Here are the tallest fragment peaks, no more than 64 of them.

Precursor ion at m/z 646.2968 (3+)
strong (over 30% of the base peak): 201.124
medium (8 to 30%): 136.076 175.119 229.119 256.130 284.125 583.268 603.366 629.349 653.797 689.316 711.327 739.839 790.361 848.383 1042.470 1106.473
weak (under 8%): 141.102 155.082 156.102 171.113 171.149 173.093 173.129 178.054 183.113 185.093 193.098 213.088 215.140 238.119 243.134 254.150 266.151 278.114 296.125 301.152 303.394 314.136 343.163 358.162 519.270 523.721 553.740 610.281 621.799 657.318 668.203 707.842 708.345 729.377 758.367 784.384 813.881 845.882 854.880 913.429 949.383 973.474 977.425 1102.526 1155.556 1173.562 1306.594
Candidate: DLETTASIEEHQFM[Oxidation]NR - firm, 99%
Modifications: oxidation on M14
Elemental formula: C80H125N23O31S
Theoretical neutral mass: 1935.8633 Da
Mass error: +2.7 ppm
Share of listed intensity explained: 60%
Bond coverage: 12 of 15
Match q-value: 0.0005
Protein: Adenylate kinase (adkA, Q6LYG0)
Position in protein: 141-156
Observed mass: 1935.869 Da
Residues the ladder does not order: D1-L2, F13-N15
Explained peaks:
- 155.08: int. TA-H2O
- 173.09: int. TA
- 175.12: y1
- 201.12: a2
- 215.14: int. LE-CO
- 229.12: b2
- 243.13: int. LE
- 358.16: b3
- 519.27: y4-CH4SO
- 553.74: y8^2+
- 583.27: y4
- 610.28: y9^2+
- 621.80: y10-CH4SO^2+
- 653.80: y10^2+
- 657.32: y11-CH4SO^2+
- 689.32: y11^2+
- 707.84: y12-CH4SO^2+
- 708.35: y12-CH4SO^2+ isotope
- 711.33: y5
- 739.84: y12^2+
- 758.37: y13-CH4SO^2+
- 784.38: y6-CH4SO
- 790.36: y13^2+
- 845.88: y14-H2O^2+
- 848.38: y6
- 854.88: y14^2+
- 913.43: y7-CH4SO
- 977.43: y7
- 1042.47: y8-CH4SO
- 1106.47: y8
- 1155.56: y9-CH4SO
- 1306.59: y10

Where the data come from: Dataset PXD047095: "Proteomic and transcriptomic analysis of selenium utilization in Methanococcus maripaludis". The biological material was derived from Methanococcus maripaludis. Experimental condition: strain: JJ (DSM 2067); genome: CP026606; material: cells; medium: McSe medium. Digestion was done with trypsin. Spectra were acquired by HCD fragmentation; the instrument was Q Exactive.